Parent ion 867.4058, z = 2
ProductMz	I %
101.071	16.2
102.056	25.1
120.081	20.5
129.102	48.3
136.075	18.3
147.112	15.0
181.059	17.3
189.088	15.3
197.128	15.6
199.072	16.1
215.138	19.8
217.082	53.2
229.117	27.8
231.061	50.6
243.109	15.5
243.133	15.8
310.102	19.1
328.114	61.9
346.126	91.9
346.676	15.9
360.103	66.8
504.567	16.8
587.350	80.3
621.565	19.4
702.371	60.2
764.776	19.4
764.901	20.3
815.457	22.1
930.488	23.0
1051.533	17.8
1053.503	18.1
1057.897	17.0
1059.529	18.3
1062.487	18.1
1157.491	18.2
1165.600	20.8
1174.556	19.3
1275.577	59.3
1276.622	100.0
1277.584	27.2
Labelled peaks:
- 587.350: y(5)
- 702.371: y(6) +D
- 815.457: y(7) +I
- 930.488: y(8) +D
- 1059.529: y(9) +E
- 1174.556: y(10) +D
- 217.082: b(2) +ES
- 346.126: b(3) +E
- 199.072: b(2)-H2O
- 328.114: b(3)-H2O
- 102.056: a(1)
- 189.088: a(2)
- 360.103: internal DED
Best match: ESEITDEDIDGILER 99%
Mods: none | Molecular formula: C71H116N18O32 | Precursor mass error: -1.9 ppm | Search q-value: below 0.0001 | Protein: SWI/SNF-related matrix-associated actin-dependent regulator of chromatin subfamily A member 5 (Smarca5, Q91ZW3) | Taxon: Mus musculus | Order not shown by the fragments: E1-S2, I4-T5, G11-R15

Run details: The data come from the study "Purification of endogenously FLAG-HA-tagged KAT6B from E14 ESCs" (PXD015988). Origin (species): Mus musculus. The sample: strain: E14 embryonic stem cells; material: nuclear extract; genotype: endogenous N-terminal FLAG-HA-tagged Kat6b; treatment: FLAG affinity purification, bait KAT6B; extract: anti-FLAG pull-down eluate, in-gel trypsin digest. The digestion used trypsin. Measured on Orbitrap Fusion Lumos (HCD).